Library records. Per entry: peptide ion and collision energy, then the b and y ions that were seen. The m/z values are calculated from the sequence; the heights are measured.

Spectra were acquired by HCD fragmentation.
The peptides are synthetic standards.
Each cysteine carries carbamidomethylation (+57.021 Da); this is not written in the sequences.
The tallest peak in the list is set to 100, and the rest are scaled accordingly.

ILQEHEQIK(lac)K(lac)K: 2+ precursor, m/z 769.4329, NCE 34
147.113	32	y1
227.175	24	b2
347.229	100	y2
355.234	24	b3
484.277	6	b4
527.798	30	y7++
547.345	63	y3
621.336	20	b5
656.349	22	y9++
660.429	22	y4
696.380	4	b10++
712.891	36	y10++
750.378	26	b6
788.488	26	y5
878.437	56	b7
917.530	50	y6
991.521	48	b8
1054.589	59	y7
1183.632	33	y8
1191.637	29	b9
1311.690	19	y9
1391.753	7	b10
1424.774	5	y10

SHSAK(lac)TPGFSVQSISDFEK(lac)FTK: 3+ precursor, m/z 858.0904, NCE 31
147.113	54	y1
225.098	40	b2
248.160	14	y2
298.176	4	y4++
312.130	15	b3
342.669	3	b6++
391.196	7	b7++
395.229	28	y3
419.706	14	b8++
493.241	8	b9++
493.745	5	y7++
536.757	17	b10++
537.261	4	y8++
583.283	45	b5
586.291	13	b11++
595.345	24	y4
650.320	12	b12++
684.331	100	b6
693.836	2	b13++
701.348	15	y11++
724.388	15	y5
750.378	11	b14++
781.384	10	b7
838.405	22	b8
851.408	1	b16++
871.456	30	y6
985.474	29	b9
986.483	41	y7
995.494	2	y17++
1072.506	15	b10
1073.515	90	y8
1095.552	15	y18++
1163.055	2	b20++
1171.574	7	b11
1174.586	3	y20++
1186.599	31	y9
1273.631	32	y10
1299.633	1	b12
1386.665	3	b13
1401.690	16	y11
1499.749	1	b14
1500.758	4	y12
1587.790	1	y13

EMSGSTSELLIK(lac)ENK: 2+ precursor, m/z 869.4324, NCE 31
147.113	34	y1
261.090	21	b2
261.156	36	y2
348.122	2	b3
390.198	43	y3
405.144	9	b4
492.176	6	b5
590.314	100	y4
593.224	1	b6
680.256	3	b7
703.398	67	y5
739.358	7	b13++
809.298	1	b8
816.483	58	y6
922.382	3	b9
929.567	39	y7
1035.466	1	b10
1058.609	22	y8
1145.641	30	y9
1246.689	17	y10
1333.721	12	y11
1390.742	24	y12
1477.774	11	y13

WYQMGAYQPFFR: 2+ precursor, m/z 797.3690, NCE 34
175.119	100	y1
350.150	11	b2
478.208	16	b3
566.309	31	y4
694.367	6	y5
857.430	18	y6
928.468	7	y7
985.489	34	y8
1116.530	24	y9
1244.588	8	y10

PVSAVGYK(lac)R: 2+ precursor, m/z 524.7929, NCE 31
175.119	75	y1
197.128	31	b2
284.160	8	b3
355.198	12	b4
375.235	11	y2
383.216	7	y6++
511.287	1	b6
538.298	2	y3
595.320	27	y4
694.388	13	y5
765.425	21	y6
852.457	100	y7
874.467	1	b8
951.526	6	y8

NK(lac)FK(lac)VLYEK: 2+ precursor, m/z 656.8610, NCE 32
147.113	35	y1
276.155	21	y2
315.166	100	b2
331.679	1	b4++
426.247	3	y6++
439.219	46	y3
462.235	12	b3
499.781	1	y7++
552.303	37	y4
599.840	16	y8++
651.371	32	y5
662.351	20	b4
761.419	7	b5
851.487	41	y6
874.503	6	b6
998.556	73	y7
1037.567	2	b7
1166.609	1	b8
1198.672	4	y8

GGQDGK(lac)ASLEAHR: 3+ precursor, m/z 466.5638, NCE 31
115.050	88	b2
156.593	1	y2++
175.119	100	y1
192.111	5	y3++
243.109	34	b3
256.632	6	y4++
312.178	52	y2
313.174	12	y5++
343.659	2	b7++
356.690	14	y6++
358.136	19	b4
383.215	62	y3
392.209	22	y7++
492.267	15	y8++
508.238	1	b10++
512.258	84	y4
520.778	16	y9++
578.291	37	y10++
615.273	3	b6
625.342	32	y5
642.321	7	y11++
686.310	4	b7
712.374	61	y6
773.342	3	b8
783.411	72	y7
983.527	1	y8

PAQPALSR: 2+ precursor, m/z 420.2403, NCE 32
169.097	25	b2
175.119	10	y1
223.640	1	y4++
262.151	9	y2
272.166	6	y5++
297.156	32	b3
336.195	1	y6++
375.235	5	y3
394.208	2	b4
446.272	6	y4
465.246	1	b5
543.325	100	y5
665.362	1	b7
671.383	18	y6
742.421	25	y7

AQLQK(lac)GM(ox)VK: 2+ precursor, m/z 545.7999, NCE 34
147.113	15	y1
200.103	100	b2
246.181	7	y2
313.187	12	b3
389.710	3	y6++
393.217	4	y3
441.246	2	b4
446.252	5	y7++
450.238	38	y4
650.354	45	y5
698.383	6	b6
778.413	33	y6
891.497	73	y7

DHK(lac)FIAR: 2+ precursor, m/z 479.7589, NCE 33
175.119	27	y1
246.156	11	y2
253.093	74	b2
353.716	1	y5++
359.240	13	y3
422.245	29	y6++
453.209	19	b3
506.309	64	y4
600.278	4	b4
706.425	100	y5
843.484	1	y6